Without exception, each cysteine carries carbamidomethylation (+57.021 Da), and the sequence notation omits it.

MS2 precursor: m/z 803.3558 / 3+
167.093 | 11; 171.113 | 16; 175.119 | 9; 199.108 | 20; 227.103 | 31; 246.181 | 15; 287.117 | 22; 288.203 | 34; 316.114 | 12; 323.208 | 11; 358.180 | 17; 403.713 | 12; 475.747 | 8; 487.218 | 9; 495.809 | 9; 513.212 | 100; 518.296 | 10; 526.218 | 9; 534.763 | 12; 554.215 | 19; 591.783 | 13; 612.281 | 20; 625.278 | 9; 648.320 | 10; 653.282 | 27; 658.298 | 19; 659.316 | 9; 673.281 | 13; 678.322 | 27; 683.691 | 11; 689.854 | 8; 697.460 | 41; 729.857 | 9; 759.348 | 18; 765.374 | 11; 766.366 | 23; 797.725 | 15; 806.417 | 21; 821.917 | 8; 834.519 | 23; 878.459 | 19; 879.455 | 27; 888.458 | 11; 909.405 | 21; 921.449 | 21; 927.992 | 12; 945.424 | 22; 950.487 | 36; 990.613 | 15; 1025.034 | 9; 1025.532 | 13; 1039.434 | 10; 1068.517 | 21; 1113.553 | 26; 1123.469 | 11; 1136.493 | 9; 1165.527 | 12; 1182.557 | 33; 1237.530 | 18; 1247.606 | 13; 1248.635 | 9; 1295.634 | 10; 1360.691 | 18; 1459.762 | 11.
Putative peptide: TPPKPEDDGGENPEWFVPEMH
Probability correct: 90%
PTMs: none | Calculated mass: 2407.0427 Da | Matched intensity: 24% | Cleavages seen: 8 of 20 | Neutral mass: 2407.046 Da | Residues whose order the peaks leave open: T1-P2, P3-D7, D8-N12, P13-E14, P18-E19, M20-H21
Identified fragments: y4 at 513.212, y7 at 945.424, y2 at 287.117, b2 at 199.108, y5 at 612.281, b12 at 1237.530, y6 at 759.348, a2 at 171.113, internal-PPK at 323.208, b7 at 765.374, internal-PEWFV at 659.316

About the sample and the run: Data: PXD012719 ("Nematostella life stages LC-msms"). The sample was taken from Nematostella vectensis. Digestion enzyme: trypsin. Which instrument and fragmentation? Q Exactive and HCD.